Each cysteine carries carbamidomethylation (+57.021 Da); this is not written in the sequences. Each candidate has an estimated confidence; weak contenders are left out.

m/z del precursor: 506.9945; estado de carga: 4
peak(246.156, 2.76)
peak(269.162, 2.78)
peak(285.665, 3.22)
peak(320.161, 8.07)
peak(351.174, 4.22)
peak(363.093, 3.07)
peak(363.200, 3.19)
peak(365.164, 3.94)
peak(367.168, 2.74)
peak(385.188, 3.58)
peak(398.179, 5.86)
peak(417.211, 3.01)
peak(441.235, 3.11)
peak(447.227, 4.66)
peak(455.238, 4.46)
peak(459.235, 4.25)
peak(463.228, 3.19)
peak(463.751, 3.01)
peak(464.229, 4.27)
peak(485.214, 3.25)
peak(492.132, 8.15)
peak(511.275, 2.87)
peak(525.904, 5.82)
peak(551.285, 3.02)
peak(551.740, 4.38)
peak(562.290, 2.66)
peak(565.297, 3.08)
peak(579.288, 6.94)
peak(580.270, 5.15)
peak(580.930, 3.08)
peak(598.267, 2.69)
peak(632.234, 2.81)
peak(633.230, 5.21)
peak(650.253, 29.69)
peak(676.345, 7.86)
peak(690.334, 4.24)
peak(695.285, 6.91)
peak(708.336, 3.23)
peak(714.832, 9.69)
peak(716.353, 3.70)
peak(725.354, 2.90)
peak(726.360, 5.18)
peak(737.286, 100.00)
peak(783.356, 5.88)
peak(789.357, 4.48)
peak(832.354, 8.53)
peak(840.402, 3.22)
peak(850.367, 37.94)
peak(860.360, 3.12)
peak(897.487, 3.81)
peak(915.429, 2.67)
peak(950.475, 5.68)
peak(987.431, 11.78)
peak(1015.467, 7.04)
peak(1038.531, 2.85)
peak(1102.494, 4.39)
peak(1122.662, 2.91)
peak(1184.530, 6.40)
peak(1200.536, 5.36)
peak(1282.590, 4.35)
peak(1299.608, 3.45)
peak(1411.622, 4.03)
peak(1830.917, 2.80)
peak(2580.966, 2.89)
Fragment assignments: 737.286 y6, 850.367 y7, 650.253 y5, 987.431 y8, 714.832 y12²⁺, 832.354 y7-H2O, 579.288 b10-H2O²⁺, 783.356 y13²⁺, 398.179 internal YPH, 1200.536 y10, 633.230 y5-NH3, 726.360 b6, 1282.590 y11-NH3, 459.235 b12³⁺, 351.174 internal VNH, 1411.622 y12-NH3, 1299.608 y11, 485.214 y8-H2O²⁺, 708.336 b6-H2O, 463.228 internal PHEV, 363.200 b3, 363.093 internal SCD, 1038.531 b9, 632.234 y5-H2O, 246.156 y2
Shortlist:
* AKYPHEVVNHLSCDEAR (0.99)
Mods: only the fixed ones
Formula: C86H133N27O28S
Error: -2.2 ppm
Matched intensity: 63%
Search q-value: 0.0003
Protein match: Sperm acrosome-associated protein 9 (Spaca9, Q7TPM5)
Location: 115-131
Order not shown by the fragments: A1-Y3, V8-N9, C13-E15, A16-R17

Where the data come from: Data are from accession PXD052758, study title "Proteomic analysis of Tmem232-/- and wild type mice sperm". The sample was sourced from Mus musculus. Experimental condition: material: sperm from caudal epididymis; time: 8 weeks old; multiplexed genotypes: Tmem232 knockout and wild type. Protein digestion was performed with trypsin. Source instrument: timsTOF Pro. Fragments with a clear isotope pattern were recalculated as singly charged ions.